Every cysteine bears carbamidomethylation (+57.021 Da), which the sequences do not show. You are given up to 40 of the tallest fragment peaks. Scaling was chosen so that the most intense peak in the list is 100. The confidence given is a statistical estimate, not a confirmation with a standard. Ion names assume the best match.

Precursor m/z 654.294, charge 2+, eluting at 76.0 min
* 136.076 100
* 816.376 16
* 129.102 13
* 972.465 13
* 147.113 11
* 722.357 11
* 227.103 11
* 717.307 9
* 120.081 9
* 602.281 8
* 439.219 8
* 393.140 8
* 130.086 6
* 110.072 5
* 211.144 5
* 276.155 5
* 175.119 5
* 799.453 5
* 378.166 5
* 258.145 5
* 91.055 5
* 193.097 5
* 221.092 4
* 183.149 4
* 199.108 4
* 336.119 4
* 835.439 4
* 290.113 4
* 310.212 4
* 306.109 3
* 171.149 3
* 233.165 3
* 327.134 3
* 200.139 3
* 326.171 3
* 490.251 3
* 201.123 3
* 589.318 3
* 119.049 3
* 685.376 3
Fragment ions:
mz,ion
129.102,y1-H2O
130.086,y1-NH3
136.076,imm Y
147.113,y1
193.097,int(GY-CO)
221.092,int(GY)
258.145,y2-H2O
276.155,y2
327.134,int(YY)
336.119,b3
378.166,int(VDY)
393.140,b4
439.219,y3
602.281,y4
717.307,y5
816.376,y6
972.465,y8
Peptide matches:
1. DGYGVVDYYEK: 99%
Mods: none
Formula: C60H82N12O21
Theoretical neutral mass: 1306.5717 Da
Share of listed intensity explained: 68%
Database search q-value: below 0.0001
Protein: RNA binding motif protein 4.3 (LOC127349526, A0A8P4GBB5)
Taxon: Dicentrarchus labrax
Precursor neutral mass: 1306.573 Da
Order not shown by the fragments: D1-Y3
Likely also present: GHRIEEIPEVPLVVEDK [z=3] - y4 490.251, y5 589.318, b6 722.357, y7 799.453, b7 835.439

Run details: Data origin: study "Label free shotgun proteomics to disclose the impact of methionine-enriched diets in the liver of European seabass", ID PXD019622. Sample species: Dicentrarchus labrax. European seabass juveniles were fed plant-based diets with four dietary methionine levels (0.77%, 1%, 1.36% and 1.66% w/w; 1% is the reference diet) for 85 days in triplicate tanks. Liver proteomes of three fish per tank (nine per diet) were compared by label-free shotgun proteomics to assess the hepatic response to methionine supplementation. Sample conditions: material: liver; time: 85 days of feeding. Digestion was done with trypsin. The instrument used was Q Exactive.